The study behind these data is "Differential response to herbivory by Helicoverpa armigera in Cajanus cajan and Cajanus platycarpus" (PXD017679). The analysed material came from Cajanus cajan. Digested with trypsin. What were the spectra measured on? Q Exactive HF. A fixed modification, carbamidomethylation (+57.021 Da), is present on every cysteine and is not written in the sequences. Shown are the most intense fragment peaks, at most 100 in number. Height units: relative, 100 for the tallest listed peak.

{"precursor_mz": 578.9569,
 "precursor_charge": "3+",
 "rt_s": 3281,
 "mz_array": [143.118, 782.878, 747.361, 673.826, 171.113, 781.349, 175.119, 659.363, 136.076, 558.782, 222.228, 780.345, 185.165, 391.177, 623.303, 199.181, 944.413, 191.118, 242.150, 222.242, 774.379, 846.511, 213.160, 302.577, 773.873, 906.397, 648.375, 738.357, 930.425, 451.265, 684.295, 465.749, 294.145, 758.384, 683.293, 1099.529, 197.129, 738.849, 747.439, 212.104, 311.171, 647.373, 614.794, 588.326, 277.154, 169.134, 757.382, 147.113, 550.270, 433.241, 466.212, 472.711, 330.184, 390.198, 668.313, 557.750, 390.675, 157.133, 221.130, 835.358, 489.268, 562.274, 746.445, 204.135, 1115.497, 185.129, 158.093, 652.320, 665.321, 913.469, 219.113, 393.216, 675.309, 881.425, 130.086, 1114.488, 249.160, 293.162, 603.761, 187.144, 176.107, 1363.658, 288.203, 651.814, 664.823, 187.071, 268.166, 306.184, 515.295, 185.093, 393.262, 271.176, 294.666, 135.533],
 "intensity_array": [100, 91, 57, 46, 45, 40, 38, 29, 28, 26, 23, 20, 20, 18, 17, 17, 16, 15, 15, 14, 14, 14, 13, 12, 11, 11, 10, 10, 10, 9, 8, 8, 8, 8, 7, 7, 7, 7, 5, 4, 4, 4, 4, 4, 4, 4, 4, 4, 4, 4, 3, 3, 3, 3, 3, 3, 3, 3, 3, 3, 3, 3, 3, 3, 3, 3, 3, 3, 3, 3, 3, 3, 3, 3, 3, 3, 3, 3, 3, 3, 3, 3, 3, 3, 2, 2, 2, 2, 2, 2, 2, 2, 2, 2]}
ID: GLAFTEGERDAHYLR
Confidence: 0.99
Formula: C76H115N23O24
Calculated monoisotopic mass: 1733.8485 Da
Mass error: +0.2 ppm
Bonds covered: 11 of 14
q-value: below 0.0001
Protein match: Malic enzyme (KK1_035616, A0A151RKB6)
Position in protein: 65-79
Stretches of unproven order: G1-L2, G7-E8, R9-D10
Marked peaks: [(136.076, "imm. Y"), (143.118, "a(2)"), (157.133, "int. LA-28"), (158.093, "y(1)-17"), (171.113, "b(2)"), (175.119, "y(1)"), (185.129, "int. LA"), (187.071, "int. EG"), (191.118, "int. AF-28"), (219.113, "int. AF"), (242.150, "b(3)"), (249.160, "int. YL-28"), (271.176, "y(2)-17"), (277.154, "int. YL"), (288.203, "y(2)"), (294.666, "y(4)^2"), (330.184, "y(5)^2"), (433.241, "int. LAFT"), (451.265, "y(3)"), (465.749, "y(7)^2"), (550.270, "y(9)-17^2"), (558.782, "y(9)^2"), (588.326, "y(4)"), (614.794, "y(10)-17^2"), (623.303, "y(10)^2"), (659.363, "y(5)"), (664.823, "y(11)-18^2"), (665.321, "y(11)-18^2+i"), (673.826, "y(11)^2"), (738.357, "y(12)-18^2"), (738.849, "y(12)-17^2"), (747.361, "y(12)^2"), (773.873, "y(13)-18^2"), (774.379, "y(13)-18^2+i"), (782.878, "y(13)^2"), (913.469, "y(7)-17"), (1099.529, "y(9)-17")]